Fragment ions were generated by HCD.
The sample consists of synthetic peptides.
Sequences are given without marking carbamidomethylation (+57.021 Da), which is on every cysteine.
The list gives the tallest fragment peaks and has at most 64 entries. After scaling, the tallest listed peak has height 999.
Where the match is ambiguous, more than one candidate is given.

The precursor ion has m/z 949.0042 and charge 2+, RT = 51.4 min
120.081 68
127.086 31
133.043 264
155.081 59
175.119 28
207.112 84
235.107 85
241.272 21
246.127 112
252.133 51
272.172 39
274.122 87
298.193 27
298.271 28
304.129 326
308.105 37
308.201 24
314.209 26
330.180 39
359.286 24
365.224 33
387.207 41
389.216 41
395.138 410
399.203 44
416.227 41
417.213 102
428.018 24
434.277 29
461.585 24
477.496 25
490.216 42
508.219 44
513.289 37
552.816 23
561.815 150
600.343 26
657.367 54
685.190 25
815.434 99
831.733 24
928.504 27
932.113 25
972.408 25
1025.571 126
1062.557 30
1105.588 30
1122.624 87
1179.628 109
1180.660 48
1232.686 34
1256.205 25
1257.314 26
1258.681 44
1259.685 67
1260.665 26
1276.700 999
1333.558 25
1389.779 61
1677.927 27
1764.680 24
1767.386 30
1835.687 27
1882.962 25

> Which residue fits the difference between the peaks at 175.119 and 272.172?
The step is 97.053; proline (P) has residue mass 97.053 and matches it.

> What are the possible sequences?
SFCLLPGPPLGTGALGSPR (0.99)

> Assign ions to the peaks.
120.081 [imm. F], 127.086 [internal-PG-28], 133.043 [imm. C(cam)], 155.081 [internal-PG], 175.119 [y1], 207.112 [a2], 235.107 [b2], 246.127 [internal-CL-28], 252.133 [internal-PGP], 272.172 [y2], 274.122 [internal-CL], 308.105 [internal-FC], 387.207 [internal-CLL], 395.138 [b3], 399.203 [y4-17], 416.227 [y4], 490.216 [b4-18], 508.219 [b4], 513.289 [y11^2], 552.816 [y12-18^2], 561.815 [y12^2], 600.343 [y6], 657.367 [y7], 815.434 [y9], 1025.571 [y11], 1105.588 [y12-17], 1122.624 [y12], 1258.681 [y14-18], 1259.685 [y14-17], 1276.700 [y14], 1389.779 [y15]

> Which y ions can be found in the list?
y1, y2, y4, y6, y7, y9, y11, y12, y14 and y15.